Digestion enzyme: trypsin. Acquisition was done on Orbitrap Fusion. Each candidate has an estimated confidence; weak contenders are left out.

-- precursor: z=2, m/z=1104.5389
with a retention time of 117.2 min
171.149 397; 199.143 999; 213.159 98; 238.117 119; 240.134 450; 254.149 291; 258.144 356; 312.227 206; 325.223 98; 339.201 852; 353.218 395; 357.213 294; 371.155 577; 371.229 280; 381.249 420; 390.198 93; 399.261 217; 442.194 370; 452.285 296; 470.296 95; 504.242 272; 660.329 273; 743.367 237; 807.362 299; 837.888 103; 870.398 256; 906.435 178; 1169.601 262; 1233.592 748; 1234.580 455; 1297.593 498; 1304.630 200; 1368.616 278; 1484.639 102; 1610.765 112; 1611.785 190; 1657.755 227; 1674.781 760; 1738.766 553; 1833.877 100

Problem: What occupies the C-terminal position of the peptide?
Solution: Lysine (K).

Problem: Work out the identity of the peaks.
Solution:
390.20,y3
504.24,y4
660.33,y6
807.36,y7
906.44,y8
1297.59,y11
1368.62,y12
1738.77,y16
199.14,b2
312.23,b3
399.26,b4
470.30,b5
258.14,y2-H2O
743.37,y7-CH4SO
1233.59,y11-CH4SO
1304.63,y12-CH4SO
1674.78,y16-CH4SO
381.25,b4-H2O
452.29,b5-H2O
171.15,a2
213.16,int. VI
371.16,int. PSAD
371.23,int. VISA
442.19,int. PSADA

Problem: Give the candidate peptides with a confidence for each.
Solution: VVISAPSADAPM[+15.9949]FVM[+15.9949]GVNNEK
Assignment confidence: almost certain

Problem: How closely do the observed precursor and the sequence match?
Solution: Calculation gives m/z 1104.5374, hence an error of +1.4 ppm.

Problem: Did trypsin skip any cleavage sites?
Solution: No missed cleavages.

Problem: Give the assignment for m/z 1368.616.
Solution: It is y12 at m/z 1368.616: the last 12 residues (APMFVMGVNNEK), charge 1+.

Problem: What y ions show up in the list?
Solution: y3, y4, y6, y7, y8, y11, y12 and y16.